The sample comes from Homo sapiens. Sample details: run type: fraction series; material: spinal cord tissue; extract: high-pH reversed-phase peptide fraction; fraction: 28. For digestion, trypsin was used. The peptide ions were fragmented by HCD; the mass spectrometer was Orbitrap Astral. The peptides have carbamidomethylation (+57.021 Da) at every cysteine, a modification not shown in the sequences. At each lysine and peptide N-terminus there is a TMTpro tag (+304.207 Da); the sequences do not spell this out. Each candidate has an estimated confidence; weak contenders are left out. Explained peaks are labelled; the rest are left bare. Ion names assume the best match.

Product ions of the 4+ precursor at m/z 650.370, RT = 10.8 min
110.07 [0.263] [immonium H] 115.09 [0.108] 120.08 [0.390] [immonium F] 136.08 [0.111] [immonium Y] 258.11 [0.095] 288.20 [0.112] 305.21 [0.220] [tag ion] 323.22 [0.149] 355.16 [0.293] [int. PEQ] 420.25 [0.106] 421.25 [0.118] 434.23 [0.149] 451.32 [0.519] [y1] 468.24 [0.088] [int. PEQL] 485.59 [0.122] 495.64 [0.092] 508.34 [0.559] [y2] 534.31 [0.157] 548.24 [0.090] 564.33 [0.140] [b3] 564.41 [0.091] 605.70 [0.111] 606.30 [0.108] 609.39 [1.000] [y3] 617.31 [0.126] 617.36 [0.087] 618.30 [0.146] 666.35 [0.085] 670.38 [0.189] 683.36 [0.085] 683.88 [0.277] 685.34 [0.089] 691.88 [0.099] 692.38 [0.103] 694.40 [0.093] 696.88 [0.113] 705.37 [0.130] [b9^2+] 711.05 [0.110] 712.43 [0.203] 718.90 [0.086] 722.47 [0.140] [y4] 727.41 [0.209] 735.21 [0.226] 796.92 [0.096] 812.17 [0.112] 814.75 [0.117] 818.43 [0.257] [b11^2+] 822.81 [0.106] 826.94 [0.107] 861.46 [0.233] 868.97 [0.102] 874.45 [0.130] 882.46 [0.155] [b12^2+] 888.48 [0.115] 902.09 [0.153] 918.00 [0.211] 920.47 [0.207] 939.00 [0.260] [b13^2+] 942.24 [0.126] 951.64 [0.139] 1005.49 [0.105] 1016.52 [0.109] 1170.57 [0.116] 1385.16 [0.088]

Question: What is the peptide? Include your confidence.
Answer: {"TGTYRQ[Deamidated]LFHPEQLITGK": "strong, 85%", "TGTYR[Deamidated]QLFHPEQLITGK": "very weak, 10%"}
Positional isomers that this scan does not fully resolve.